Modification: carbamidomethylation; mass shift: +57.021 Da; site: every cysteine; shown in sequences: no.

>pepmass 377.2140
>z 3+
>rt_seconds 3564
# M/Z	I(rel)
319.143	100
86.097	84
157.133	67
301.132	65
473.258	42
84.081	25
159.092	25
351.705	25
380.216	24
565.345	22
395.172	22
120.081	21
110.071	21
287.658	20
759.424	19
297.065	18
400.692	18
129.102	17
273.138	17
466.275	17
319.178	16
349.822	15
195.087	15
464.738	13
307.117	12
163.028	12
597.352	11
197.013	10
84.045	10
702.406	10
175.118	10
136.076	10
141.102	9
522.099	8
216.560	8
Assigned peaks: 466.275 (y3 +YRK), 565.345 (y4 +V), 702.406 (y5 +H), 351.705 (y5(2+)), 759.424 (y6 +G), 380.216 (y6(2+)), 473.258 (y7(2+) +W), 129.102 (y1-H2O), 464.738 (y7-NH3(2+)), 157.133 (a2), 195.087 (GH internal), 84.081 (imm(K-NH3)), 86.097 (imm(L/I)), 110.071 (imm(H)), 136.076 (imm(Y)), 159.092 (imm(W))
Suggested sequence: ALWGHVYRK, 99%
Modified residues: none
Molecular formula: C54H80N16O11
Theoretical neutral mass: 1128.6192 Da
Matched intensity: 52%
Bond coverage: 5 of 8
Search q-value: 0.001

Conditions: Species in the dataset: Leishmania tarentolae and Trypanosoma cruzi cruzi. The protease here was trypsin. The peptides were measured on Q Exactive.